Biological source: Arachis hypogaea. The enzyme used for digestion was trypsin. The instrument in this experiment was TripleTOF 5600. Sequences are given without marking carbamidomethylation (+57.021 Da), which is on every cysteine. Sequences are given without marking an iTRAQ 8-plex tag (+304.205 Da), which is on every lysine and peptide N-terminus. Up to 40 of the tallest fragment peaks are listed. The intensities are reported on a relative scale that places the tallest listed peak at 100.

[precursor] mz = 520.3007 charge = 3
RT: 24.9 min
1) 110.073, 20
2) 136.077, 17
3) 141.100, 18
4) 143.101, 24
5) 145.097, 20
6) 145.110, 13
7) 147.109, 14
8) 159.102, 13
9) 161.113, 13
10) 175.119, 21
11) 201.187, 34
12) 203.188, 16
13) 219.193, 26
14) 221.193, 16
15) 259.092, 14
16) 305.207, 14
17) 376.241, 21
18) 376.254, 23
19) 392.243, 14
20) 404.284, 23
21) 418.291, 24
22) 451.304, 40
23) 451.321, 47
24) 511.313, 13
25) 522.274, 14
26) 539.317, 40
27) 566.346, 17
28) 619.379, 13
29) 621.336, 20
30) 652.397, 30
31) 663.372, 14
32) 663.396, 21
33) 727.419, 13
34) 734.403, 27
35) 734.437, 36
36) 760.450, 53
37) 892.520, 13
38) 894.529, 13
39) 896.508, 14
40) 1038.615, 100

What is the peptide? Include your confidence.
AYLFPPDK
Certainty: near certain, 99%

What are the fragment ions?
y1 at 451.321, y2 at 566.346, y3 at 663.396, y4 at 760.450, b1 at 376.254, b2 at 539.317, b3 at 652.397, b5 at 896.508, a2 at 511.313, imm(Y) at 136.077

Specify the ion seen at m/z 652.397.
At m/z 652.397 the ion is b3, which denotes the first 3 residues (AYL), charge 1+.

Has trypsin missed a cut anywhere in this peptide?
None.

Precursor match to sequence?
The expected m/z is 520.3078, making the error -13.7 ppm.